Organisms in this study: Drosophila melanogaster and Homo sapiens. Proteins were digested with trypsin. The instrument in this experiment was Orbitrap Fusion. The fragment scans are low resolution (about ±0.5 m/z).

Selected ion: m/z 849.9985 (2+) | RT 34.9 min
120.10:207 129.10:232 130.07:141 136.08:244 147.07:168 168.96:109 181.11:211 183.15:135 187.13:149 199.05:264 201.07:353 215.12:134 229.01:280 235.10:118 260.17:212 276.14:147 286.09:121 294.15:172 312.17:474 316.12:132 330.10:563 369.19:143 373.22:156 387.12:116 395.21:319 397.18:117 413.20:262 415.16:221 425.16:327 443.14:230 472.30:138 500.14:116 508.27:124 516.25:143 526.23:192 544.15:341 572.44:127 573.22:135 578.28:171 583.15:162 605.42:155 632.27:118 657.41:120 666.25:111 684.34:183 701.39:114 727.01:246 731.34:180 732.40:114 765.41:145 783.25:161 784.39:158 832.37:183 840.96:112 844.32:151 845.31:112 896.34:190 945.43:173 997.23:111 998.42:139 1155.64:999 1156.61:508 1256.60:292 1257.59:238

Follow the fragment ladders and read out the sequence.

The precursor ion (m/z 849.9985, charge 2+) has a neutral mass of 1697.982 Da.

y series from the C-terminal end, starting value H2O + H+ (19.018):
y1 147.07: +128.05 = K/Q
y2 260.17: +113.10 = L/I
y3 373.22: +113.05 = L/I
y4 472.30: +99.08 = V
y5 573.22: +100.92 = T
y6 701.39: +128.17 = K/Q
y7 832.37: +130.98 = M
y8 945.43: +113.06 = L/I
y10 1155.64: +210.21 = tentatively L/I + P, order unknown
y11 1256.60: +100.96 = T
Between the last y ion and the whole peptide (MH+): 442.39 = an unread stretch

Beginning at a proton (1.007), read the b ions from the N-terminus:
b2 229.01: +228.00 = tentatively D + L/I, or E + V, or M + P, or N + N, order unknown
b3 330.10: +101.09 = T
b4 443.14: +113.04 = L/I
b5 544.15: +101.01 = T
b? 998.42: +454.27 = an unread stretch

Result: <gap 228.00>TLT<gap 210.21>LM(K/Q)TVLL(K/Q), incomplete where a mass is shown. Each L may be isoleucine.

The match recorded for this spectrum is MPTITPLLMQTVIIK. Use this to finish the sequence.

228.00 Da is MP, whose residues add up to 228.093.
210.21 Da is PL, whose residues add up to 210.137.
Its calculated mass is 1697.982 Da, and the precursor gives 1697.982.

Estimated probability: 99%
Matched peaks:
1155.64 → y10
330.10 → b3
1156.61 → y10 13C
312.17 → b3-H2O
201.07 → a2
544.15 → b5
425.16 → b4-H2O
1256.60 → y11
229.01 → b2
1257.59 → y11 13C
129.10 → y1-H2O
443.14 → b4
415.16 → a4
260.17 → y2
526.23 → b5-H2O
684.34 → y6-NH3
832.37 → y7
945.43 → y8
578.28 → y10++
147.07 → y1
373.22 → y3
516.25 → a5
998.42 → b9
472.30 → y4
573.22 → y5
701.39 → y6
840.96 → p-H2O++